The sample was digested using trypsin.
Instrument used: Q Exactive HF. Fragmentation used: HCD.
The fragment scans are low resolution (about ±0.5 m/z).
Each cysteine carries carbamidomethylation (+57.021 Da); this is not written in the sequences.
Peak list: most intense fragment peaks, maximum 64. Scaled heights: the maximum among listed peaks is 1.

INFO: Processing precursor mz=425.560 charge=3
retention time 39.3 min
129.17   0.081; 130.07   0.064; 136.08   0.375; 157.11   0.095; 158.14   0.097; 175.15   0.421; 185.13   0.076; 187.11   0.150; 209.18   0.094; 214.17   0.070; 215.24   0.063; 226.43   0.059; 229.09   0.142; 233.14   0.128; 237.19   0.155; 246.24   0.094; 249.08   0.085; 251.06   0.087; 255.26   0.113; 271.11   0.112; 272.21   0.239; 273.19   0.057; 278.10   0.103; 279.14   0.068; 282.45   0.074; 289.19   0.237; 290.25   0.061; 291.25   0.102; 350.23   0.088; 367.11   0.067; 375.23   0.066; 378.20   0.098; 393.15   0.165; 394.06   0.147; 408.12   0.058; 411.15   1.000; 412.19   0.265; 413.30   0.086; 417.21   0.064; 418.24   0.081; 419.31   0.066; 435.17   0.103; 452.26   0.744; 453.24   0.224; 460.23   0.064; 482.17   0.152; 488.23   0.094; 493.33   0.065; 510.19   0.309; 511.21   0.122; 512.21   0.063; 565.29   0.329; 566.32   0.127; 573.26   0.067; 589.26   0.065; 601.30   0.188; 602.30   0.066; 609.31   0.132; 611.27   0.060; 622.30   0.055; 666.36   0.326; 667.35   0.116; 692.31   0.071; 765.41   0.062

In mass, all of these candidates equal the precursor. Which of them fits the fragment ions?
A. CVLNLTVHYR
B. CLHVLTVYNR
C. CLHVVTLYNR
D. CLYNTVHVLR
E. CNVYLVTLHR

The answer is CLHVVTLYNR, option C.

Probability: 99%
Peak assignments: 136.08: imm(Y), 157.11: y1-H2O, 158.14: y1-NH3, 175.15: y1, 271.11: y2-H2O, 289.19: y2, 393.15: b3-H2O, 411.15: b3, 435.17: y3-NH3, 452.26: y3, 453.24: y3 iso1, 510.19: b4, 511.21: b4 iso1, 565.29: y4, 566.32: y4 iso1, 609.31: b5, 666.36: y5, 667.35: y5 iso1, 692.31: b6-H2O, 765.41: y6